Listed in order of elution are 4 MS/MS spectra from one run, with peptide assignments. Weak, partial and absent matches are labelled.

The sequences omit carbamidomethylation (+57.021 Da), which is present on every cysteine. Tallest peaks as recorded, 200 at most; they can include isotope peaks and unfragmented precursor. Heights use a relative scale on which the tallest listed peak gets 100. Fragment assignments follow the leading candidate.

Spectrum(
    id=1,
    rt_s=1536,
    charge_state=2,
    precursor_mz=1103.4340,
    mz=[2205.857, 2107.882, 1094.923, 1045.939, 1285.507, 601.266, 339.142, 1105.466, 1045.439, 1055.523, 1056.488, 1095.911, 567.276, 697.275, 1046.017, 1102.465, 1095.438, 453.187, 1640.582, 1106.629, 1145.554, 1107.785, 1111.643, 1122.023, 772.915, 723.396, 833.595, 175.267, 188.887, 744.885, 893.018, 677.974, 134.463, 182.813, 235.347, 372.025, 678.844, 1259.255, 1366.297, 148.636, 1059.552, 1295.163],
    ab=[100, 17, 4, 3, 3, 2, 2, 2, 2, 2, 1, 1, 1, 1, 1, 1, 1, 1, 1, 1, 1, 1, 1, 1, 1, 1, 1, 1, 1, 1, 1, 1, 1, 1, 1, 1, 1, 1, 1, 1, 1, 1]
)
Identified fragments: 1285.51 (y_11) | 1640.58 (y_14) | 339.14 (b_3) | 453.19 (b_4) | 1094.92 (precursor-NH3++) | 2205.86 (precursor)
Top candidate: HNSNITSS[+79.9663]PLS[+79.9663]GDENNMTK
ID confidence: 20%
Also possible: HNSNITSS[+79.9663]PLSGDENNMT[+79.9663]K (15%); HNSNITS[+79.9663]SPLS[+79.9663]GDENNMTK (5%)
The fragments leave the site open.
Measured neutral mass: 2204.853 Da

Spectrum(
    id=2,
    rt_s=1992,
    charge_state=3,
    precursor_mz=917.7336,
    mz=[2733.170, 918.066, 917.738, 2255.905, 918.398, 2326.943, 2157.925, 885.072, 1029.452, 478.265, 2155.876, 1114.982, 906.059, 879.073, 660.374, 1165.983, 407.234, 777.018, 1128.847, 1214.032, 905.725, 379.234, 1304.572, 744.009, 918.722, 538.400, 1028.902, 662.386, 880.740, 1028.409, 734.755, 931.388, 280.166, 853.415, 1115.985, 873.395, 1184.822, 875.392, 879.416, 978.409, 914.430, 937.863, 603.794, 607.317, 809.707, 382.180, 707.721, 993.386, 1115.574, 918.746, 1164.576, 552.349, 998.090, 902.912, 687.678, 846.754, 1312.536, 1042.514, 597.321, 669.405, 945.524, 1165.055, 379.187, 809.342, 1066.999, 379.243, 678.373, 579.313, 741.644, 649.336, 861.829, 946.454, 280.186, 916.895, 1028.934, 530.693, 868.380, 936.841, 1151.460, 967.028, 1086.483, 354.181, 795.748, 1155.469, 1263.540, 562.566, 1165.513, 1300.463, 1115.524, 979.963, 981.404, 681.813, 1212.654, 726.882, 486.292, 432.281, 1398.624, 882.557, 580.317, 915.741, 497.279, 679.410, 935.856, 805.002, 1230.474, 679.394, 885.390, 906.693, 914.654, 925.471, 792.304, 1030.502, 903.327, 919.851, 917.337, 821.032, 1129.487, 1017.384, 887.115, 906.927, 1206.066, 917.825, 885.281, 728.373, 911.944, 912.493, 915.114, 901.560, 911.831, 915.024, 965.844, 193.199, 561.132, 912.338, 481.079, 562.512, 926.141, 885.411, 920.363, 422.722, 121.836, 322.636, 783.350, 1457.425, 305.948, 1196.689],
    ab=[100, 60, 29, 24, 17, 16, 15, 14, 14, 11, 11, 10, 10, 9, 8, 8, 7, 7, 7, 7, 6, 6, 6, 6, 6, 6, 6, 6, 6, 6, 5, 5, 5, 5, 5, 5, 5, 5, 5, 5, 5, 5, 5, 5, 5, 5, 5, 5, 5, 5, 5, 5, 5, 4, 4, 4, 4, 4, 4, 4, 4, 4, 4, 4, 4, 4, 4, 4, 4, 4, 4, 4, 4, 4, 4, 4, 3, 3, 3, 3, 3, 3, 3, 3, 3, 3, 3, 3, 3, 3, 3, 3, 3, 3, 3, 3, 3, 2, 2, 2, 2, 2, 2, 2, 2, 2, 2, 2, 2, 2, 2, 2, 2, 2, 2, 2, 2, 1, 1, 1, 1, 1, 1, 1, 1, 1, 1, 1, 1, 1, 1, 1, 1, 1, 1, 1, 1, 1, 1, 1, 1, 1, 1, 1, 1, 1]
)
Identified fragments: 382.18 (y_6++) | 1017.38 (y_8) | 707.72 (y_11++) | 1028.41 (y_17++) | 2255.91 (y_19) | 2326.94 (y_20) | 809.34 (y_21+++) | 597.32 (b_6) | 726.88 (b_14++) | 1028.93 (y_18-H3PO4++) | 2157.93 (y_19-H3PO4) | 1114.98 (y_20-H3PO4++) | 1155.47 (y_20-NH3++) | 1214.03 (y_22-H3PO4++) | 407.23 (b_4-H2O) | 478.27 (b_5-H2O) | 579.31 (b_6-H2O) | 678.37 (b_7-H2O) | 660.37 (b_13-H2O++) | 902.91 (b_17-NH3++) | 1151.46 (b_21-H2O++) | 885.07 (precursor-H3PO4+++) | 580.32 (b_6-H2O 13C) | 885.41 (precursor-H3PO4+++ 13C) | 1028.90 (y_17++ 13C)
Top candidate: EPVVATVALTEARDS[+79.9663]DSS[+79.9663]DTDEKR
ID confidence: 25%
Also possible: EPVVATVALTEARDSDS[+79.9663]S[+79.9663]DTDEKR (20%); EPVVATVALTEARDS[+79.9663]DS[+79.9663]SDTDEKR (15%); EPVVATVALTEARDS[+79.9663]DSSDT[+79.9663]DEKR (10%)
The fragments leave the site open.
Measured neutral mass: 2750.179 Da

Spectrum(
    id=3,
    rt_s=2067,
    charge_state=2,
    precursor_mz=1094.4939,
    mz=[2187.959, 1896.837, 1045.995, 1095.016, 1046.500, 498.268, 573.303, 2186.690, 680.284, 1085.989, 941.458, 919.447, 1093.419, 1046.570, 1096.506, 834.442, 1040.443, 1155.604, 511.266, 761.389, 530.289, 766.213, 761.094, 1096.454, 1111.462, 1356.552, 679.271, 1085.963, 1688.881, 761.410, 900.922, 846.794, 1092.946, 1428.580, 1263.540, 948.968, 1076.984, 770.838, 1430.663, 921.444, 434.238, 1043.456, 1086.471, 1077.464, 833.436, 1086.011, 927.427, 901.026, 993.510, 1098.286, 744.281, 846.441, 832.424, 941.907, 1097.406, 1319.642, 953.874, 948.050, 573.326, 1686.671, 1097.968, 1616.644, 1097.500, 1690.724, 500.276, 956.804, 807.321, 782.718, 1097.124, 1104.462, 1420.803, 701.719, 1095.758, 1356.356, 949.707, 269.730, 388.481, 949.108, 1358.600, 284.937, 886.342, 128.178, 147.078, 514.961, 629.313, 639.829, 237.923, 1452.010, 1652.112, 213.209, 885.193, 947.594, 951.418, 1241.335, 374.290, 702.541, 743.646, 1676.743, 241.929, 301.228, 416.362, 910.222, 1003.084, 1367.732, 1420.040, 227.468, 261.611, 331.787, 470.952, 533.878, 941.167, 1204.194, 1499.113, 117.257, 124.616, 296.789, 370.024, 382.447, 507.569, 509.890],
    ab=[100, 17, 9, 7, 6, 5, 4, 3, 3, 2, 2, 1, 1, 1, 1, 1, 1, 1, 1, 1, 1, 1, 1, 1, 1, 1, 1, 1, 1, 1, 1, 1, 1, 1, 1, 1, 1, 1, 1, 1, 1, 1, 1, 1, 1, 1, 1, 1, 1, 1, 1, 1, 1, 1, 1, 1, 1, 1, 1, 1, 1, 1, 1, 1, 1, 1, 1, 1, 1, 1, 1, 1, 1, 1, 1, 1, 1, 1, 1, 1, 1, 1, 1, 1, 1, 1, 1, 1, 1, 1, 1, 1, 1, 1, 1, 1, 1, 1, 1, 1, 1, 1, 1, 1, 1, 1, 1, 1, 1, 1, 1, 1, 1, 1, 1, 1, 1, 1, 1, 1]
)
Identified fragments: 498.27 (y_4) | 679.27 (y_5) | 1040.44 (y_8) | 1356.55 (y_11) | 1686.67 (y_15) | 1896.84 (y_17) | 573.30 (b_5) | 761.39 (b_7) | 832.42 (b_8) | 919.45 (b_9) | 1263.54 (b_12) | 1690.72 (b_15) | 1430.66 (y_13-H3PO4) | 1085.96 (precursor-NH3++) | 2187.96 (precursor) | 1086.47 (precursor-NH3++ 13C)
Top candidate: YQPLASTASDNDFVT[+79.9663]PEPR
ID confidence: 90%
Modified residues: phosphorylation on T15
Calculated monoisotopic mass: 2186.9521 Da
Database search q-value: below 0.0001
Source protein: Condensin complex subunit 1 (NCAPD2, Q15021)
Organism: Homo sapiens
Measured neutral mass: 2186.973 Da

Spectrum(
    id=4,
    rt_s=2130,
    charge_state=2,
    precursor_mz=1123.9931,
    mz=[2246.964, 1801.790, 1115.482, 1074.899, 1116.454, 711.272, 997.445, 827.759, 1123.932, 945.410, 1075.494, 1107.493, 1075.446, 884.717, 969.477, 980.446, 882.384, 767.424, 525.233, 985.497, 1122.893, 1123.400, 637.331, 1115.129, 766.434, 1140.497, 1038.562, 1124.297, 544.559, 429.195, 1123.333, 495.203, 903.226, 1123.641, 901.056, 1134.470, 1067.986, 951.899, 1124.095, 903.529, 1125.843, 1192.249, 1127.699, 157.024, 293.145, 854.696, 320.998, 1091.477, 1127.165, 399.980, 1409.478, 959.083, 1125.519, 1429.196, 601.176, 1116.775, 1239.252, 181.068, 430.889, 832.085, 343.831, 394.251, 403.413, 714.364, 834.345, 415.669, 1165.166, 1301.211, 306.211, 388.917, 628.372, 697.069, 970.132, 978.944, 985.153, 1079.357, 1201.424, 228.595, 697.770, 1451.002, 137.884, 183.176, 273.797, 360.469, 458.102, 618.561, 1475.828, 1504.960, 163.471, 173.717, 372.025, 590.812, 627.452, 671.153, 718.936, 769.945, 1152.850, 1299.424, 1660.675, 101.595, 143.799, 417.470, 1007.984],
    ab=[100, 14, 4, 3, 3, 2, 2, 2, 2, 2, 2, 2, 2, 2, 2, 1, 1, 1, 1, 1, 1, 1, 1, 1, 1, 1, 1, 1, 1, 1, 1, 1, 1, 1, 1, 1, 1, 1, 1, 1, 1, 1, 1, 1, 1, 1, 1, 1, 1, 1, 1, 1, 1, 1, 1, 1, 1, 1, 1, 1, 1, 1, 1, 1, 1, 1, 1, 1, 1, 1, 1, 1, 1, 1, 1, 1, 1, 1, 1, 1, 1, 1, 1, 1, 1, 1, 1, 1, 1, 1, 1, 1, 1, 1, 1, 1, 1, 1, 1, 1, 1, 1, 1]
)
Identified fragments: 766.43 (y_6) | 1107.49 (y_9) | 1801.79 (y_16) | 980.45 (y_18++) | 882.38 (b_9) | 1140.50 (b_12) | 525.23 (b_6-H2O) | 1660.68 (b_17-NH3) | 1115.48 (precursor-NH3++)
Top candidate: GTEASPPQNNSGSSS[+79.9663]PVFTFR
ID confidence: 60%
Also possible: GTEASPPQNNSGSS[+79.9663]SPVFTFR (15%); GTEASPPQNNSGS[+79.9663]SSPVFTFR (10%)
The fragments leave the site open.
Source protein: Calmodulin-regulated spectrin-associated protein 3 (CAMSAP3, Q9P1Y5)
Organism: Homo sapiens
Measured neutral mass: 2245.972 Da

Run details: The origin of the sample is Homo sapiens. Sample conditions: strain: HEK293T; material: cell lysate; extract: TiO2 phosphopeptide enrichment; genotype: GFP only (control). The peptides result from digestion with trypsin.